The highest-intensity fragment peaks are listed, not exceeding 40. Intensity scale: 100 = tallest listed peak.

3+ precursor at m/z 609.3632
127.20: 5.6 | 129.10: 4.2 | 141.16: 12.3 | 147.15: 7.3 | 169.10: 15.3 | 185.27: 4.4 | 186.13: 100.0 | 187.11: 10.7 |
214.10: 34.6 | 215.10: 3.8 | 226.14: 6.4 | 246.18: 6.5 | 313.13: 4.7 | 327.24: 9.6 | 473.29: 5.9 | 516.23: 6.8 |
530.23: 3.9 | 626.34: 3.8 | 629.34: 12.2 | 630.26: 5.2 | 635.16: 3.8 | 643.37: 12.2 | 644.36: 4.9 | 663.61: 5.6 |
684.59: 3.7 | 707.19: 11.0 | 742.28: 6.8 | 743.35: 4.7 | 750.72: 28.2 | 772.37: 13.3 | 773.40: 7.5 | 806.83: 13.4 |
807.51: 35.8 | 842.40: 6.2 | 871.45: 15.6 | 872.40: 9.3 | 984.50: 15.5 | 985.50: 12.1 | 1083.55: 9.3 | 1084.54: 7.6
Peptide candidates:
- NVLSSGK[+57.0215]VIVEGINLVK (prob. 85%)
- other (prob. 15%)
Theoretical neutral mass: 1825.0673 Da
Error: +0.3 ppm
Share of listed intensity explained: 71%
Bond coverage: 13 of 16
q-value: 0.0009
Measured neutral mass: 1825.068 Da
Stretches of unproven order: N1-V2, G12-I13, N14-L15
Peaks accounted for:
127.20: 5.6 [unknown] | 129.10: 4.2 [y1-H2O] | 141.16: 12.3 [unknown] | 147.15: 7.3 [y1] | 169.10: 15.3 [unknown] | 185.27: 4.4 [unknown] | 186.13: 100.0 [a2] | 187.11: 10.7 [unknown] |
214.10: 34.6 [b2] | 215.10: 3.8 [unknown] | 226.14: 6.4 [unknown] | 246.18: 6.5 [y2] | 313.13: 4.7 [unknown] | 327.24: 9.6 [b3] | 473.29: 5.9 [y4] | 516.23: 6.8 [unknown] |
530.23: 3.9 [a6] | 626.34: 3.8 [unknown] | 629.34: 12.2 [unknown] | 630.26: 5.2 [unknown] | 635.16: 3.8 [y11++] | 643.37: 12.2 [y6] | 644.36: 4.9 [y6 M+1] | 663.61: 5.6 [y12++] |
684.59: 3.7 [unknown] | 707.19: 11.0 [y13++] | 742.28: 6.8 [unknown] | 743.35: 4.7 [unknown] | 750.72: 28.2 [y14++] | 772.37: 13.3 [y7] | 773.40: 7.5 [y7 M+1] | 806.83: 13.4 [y15++] |
807.51: 35.8 [unknown] | 842.40: 6.2 [b8] | 871.45: 15.6 [y8] | 872.40: 9.3 [y8 M+1] | 984.50: 15.5 [y9] | 985.50: 12.1 [y9 M+1] | 1083.55: 9.3 [y10] | 1084.54: 7.6 [y10 M+1]

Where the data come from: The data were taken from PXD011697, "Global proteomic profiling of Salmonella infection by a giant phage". Source species: Salmonella phage SPN3US. Proteolysis was carried out with trypsin. Acquired on Orbitrap Fusion Lumos. The fragment scans are low resolution (about ±0.5 m/z).